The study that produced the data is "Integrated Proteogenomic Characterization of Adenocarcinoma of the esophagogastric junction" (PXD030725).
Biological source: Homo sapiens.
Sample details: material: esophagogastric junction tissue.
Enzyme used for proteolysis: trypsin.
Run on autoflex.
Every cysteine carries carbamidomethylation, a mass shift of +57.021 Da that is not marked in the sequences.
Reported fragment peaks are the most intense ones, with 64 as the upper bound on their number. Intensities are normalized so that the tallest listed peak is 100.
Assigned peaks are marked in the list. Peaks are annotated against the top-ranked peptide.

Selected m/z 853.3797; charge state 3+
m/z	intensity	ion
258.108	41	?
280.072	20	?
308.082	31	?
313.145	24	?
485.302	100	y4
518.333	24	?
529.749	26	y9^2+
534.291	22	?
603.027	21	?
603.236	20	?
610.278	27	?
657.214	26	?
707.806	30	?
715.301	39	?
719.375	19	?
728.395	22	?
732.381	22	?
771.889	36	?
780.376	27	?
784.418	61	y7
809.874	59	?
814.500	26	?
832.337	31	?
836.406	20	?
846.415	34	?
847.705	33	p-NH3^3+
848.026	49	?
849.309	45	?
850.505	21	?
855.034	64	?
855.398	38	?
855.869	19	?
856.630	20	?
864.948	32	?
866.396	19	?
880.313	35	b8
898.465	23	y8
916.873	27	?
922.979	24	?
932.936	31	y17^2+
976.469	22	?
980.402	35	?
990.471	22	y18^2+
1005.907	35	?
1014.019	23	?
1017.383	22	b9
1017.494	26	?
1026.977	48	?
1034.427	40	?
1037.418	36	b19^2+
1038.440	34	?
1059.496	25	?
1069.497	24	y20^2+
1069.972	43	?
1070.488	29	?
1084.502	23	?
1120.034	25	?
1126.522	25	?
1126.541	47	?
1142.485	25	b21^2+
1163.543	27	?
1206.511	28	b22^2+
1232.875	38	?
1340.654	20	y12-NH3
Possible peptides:
  M(+15.99)CLSAN(+0.98)GEHPSLVSCNPSDPLQK [95%]
Mods: oxidation on M1 and deamidation on N6
Elemental formula: C104H168N30O39S3
Monoisotopic mass: 2557.1247 Da
Intensity explained: 24%
Bond coverage: 11 of 22
Neutral mass: 2557.117 Da
Residues the ladder does not order: M1-L3, S4-A5, G7-E8, P10-S14, P17-D19, P20-L21